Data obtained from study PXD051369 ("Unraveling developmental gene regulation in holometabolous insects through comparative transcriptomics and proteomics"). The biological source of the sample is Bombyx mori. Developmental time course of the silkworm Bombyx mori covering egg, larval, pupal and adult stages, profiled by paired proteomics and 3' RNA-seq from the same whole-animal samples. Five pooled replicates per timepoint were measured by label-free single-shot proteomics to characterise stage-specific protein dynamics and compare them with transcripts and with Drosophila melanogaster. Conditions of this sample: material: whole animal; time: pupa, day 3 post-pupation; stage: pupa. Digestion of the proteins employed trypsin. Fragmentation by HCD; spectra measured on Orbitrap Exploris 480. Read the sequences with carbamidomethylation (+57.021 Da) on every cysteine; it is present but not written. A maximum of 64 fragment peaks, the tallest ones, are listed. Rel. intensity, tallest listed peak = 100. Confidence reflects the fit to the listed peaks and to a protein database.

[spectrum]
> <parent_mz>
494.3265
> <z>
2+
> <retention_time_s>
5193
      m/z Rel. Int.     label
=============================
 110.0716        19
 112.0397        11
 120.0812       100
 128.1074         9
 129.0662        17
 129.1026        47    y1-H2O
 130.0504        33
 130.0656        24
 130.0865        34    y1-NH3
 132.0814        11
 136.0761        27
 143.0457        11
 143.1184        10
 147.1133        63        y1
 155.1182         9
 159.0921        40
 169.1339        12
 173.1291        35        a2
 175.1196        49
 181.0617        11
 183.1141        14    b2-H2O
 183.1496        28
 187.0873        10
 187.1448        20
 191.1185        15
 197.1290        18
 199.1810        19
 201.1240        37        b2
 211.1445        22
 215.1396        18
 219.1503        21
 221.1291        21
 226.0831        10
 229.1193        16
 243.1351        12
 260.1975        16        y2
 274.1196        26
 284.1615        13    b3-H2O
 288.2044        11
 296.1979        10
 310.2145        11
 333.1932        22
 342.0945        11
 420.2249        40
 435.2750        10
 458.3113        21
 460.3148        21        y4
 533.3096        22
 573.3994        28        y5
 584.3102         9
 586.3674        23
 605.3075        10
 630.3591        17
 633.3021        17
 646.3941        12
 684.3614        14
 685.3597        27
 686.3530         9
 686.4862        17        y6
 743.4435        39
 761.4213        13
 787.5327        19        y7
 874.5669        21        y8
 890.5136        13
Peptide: LSTLITVIK, probability 99%
Theoretical neutral mass: 986.6376 Da | Share of listed intensity explained: 27% | Cleavages seen: 7 of 8 | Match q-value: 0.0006 | From protein: Nucleolar complex protein 2 homolog (A0A8R2AW89) | Neutral mass: 986.638 Da | Order not shown by the fragments: T6-V7